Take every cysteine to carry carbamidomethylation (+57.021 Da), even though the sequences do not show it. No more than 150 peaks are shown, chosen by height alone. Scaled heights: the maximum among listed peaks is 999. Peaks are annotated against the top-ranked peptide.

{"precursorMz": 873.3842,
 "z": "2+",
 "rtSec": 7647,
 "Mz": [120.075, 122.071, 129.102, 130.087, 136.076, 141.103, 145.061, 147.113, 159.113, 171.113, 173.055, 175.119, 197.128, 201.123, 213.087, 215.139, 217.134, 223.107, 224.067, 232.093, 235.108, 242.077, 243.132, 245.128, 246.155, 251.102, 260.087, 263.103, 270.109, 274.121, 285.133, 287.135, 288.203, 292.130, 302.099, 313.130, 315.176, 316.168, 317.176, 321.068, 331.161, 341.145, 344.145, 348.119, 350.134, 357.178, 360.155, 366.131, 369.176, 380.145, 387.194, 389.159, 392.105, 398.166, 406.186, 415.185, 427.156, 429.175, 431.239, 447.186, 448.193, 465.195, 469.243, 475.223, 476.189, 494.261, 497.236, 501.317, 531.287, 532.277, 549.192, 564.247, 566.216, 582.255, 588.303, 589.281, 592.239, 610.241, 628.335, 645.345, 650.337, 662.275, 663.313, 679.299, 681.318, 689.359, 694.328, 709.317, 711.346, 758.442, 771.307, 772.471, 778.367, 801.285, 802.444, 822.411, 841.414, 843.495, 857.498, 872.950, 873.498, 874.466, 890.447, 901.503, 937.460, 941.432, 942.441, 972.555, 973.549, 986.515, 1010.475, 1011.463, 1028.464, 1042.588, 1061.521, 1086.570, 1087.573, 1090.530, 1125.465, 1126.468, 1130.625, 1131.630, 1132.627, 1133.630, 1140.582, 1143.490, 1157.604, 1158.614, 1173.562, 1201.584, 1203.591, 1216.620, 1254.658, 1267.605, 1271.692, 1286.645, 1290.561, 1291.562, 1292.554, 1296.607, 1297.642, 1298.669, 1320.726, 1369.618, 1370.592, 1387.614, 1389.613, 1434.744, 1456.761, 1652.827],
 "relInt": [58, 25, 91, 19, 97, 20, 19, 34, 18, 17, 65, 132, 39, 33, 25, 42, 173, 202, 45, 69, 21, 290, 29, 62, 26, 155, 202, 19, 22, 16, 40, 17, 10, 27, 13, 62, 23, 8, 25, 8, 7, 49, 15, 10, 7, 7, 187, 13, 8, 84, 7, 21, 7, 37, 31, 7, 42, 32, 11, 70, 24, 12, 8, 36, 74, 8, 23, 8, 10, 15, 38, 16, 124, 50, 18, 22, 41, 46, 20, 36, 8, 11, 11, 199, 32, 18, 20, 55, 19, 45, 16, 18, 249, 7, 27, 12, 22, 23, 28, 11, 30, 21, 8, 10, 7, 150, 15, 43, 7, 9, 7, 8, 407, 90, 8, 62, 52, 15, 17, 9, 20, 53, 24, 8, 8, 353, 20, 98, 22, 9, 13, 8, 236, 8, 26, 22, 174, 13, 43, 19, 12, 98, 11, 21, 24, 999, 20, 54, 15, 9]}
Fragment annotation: 136.076: immonium Y, 145.061: a2, 173.055: b2, 175.119: y1, 197.128: internal VP, 217.134: internal PF-28, 223.107: internal SY-28, 232.093: a3, 235.108: internal FD-28, 242.077: b3-18, 245.128: internal PF, 246.155: y2, 251.102: internal SY, 260.087: b3, 263.103: internal FD, 274.121: internal IC, 321.068: internal CC, 341.145: b4-18, 348.119: internal DSY-18, 350.134: internal FDS, 360.155: internal PFD, 366.131: internal DSY, 389.159: y3-17, 392.105: internal CCA, 406.186: y3, 447.186: internal PFDS, 448.193: internal PFDS M+1, 465.195: internal DSYV, 549.192: y4-17, 566.216: y4, 662.275: y5-17, 679.299: y5, 709.317: internal PFDSYV, 778.367: y6, 941.432: y7, 942.441: y7 M+1, 1028.464: y8, 1143.490: y9, 1290.561: y10, 1291.562: y10 M+1, 1370.592: y11-17, 1387.614: y11
ID: DGSVPFDSYVICCAR
Posterior probability: 99%
Modifications: only the fixed ones
Elemental formula: C74H112N20O25S2
Theoretical neutral mass: 1744.7549 Da
Precursor error: -0.6 ppm
Matched intensity: 62%
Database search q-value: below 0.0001
Source protein: Family C2 unassigned peptidase (C02 family) (A0A3Q0KJ03)
Location: 732-746
Organism: Schistosoma mansoni
Neutral mass: 1744.754 Da

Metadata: Sampled organism(s): Schistosoma mansoni. The sample: material: male head; time: adult, 45 days after mouse infection; sex: male. Proteins were digested with trypsin.